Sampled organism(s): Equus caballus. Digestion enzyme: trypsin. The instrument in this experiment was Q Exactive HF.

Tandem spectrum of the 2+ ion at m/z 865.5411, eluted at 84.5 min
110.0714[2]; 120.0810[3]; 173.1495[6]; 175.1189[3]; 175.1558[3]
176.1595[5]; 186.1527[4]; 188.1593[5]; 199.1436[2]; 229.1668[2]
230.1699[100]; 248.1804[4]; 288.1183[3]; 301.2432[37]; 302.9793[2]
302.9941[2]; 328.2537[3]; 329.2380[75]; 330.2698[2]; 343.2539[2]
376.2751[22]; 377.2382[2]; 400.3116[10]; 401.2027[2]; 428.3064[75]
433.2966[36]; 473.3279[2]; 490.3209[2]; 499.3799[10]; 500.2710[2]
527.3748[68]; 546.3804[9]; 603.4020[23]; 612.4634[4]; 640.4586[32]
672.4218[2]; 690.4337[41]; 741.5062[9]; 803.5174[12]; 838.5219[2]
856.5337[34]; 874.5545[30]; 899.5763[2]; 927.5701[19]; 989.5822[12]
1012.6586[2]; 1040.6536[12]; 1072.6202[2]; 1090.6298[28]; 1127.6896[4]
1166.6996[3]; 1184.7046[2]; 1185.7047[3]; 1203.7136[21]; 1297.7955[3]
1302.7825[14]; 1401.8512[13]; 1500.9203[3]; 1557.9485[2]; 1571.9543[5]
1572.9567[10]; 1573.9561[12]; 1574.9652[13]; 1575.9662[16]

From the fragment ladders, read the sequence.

From precursor m/z 865.5411 and charge 2+, the neutral mass comes to 1729.068 Da.

y series from the C-terminal end, starting value H2O + H+ (19.018):
y1 376.2751: +357.2573 = K(+229.16)
y2 433.2966: +57.0215 = G
y3 546.3804: +113.0838 = L/I
y4 603.4020: +57.0216 = G
y5 690.4337: +87.0317 = S
y6 803.5174: +113.0837 = L/I
y7 874.5545: +71.0371 = A
y8 989.5822: +115.0277 = D
y9 1090.6298: +101.0476 = T
y10 1203.7136: +113.0838 = L/I
y11 1302.7825: +99.0689 = V
y12 1401.8512: +99.0687 = V
From the last y ion to the whole peptide (MH+): 328.22 = V with the terminal +229.16

Here is the b series, read from the N-terminus and starting from a proton (1.007):
b1 329.2380: +328.2307 = V with the terminal +229.16
b2 428.3064: +99.0684 = V
b3 527.3748: +99.0684 = V
b4 640.4586: +113.0838 = L/I
b5 741.5062: +101.0476 = T
b6 856.5337: +115.0275 = D
b7 927.5701: +71.0364 = A
b8 1040.6536: +113.0835 = L/I
b9 1127.6896: +87.0360 = S
b10 1184.7046: +57.0150 = G
b11 1297.7955: +113.0909 = L/I
From the end of the b ladder to the whole peptide (MH+, less water): 414.27 = a gap consistent with G + K(+229.16)

Result: (+229.16)-VVVITDAISGLGK(+229.16), 1729.076 Da (calculated). Caveat: nothing in these steps tells L from I.

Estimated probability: 99%
Matched peaks:
| m/z | ion |
|---|---|
| 199.1436 | internal VV |
| 230.1699 | tag ion |
| 288.1183 | internal TDA |
| 301.2432 | a1 |
| 329.2380 | b1 |
| 376.2751 | y1 |
| 400.3116 | a2 |
| 401.2027 | internal ITDA |
| 428.3064 | b2 |
| 433.2966 | y2 |
| 499.3799 | a3 |
| 527.3748 | b3 |
| 546.3804 | y3 |
| 603.4020 | y4 |
| 612.4634 | a4 |
| 640.4586 | b4 |
| 672.4218 | y5-H2O |
| 690.4337 | y5 |
| 741.5062 | b5 |
| 803.5174 | y6 |
| 838.5219 | b6-H2O |
| 856.5337 | b6 |
| 874.5545 | y7 |
| 899.5763 | a7 |
| 927.5701 | b7 |
| 989.5822 | y8 |
| 1012.6586 | a8 |
| 1040.6536 | b8 |
| 1072.6202 | y9-H2O |
| 1090.6298 | y9 |
| 1127.6896 | b9 |
| 1166.6996 | b10-H2O |
| 1184.7046 | b10 |
| 1185.7047 | y10-H2O |
| 1203.7136 | y10 |
| 1297.7955 | b11 |
| 1302.7825 | y11 |
| 1401.8512 | y12 |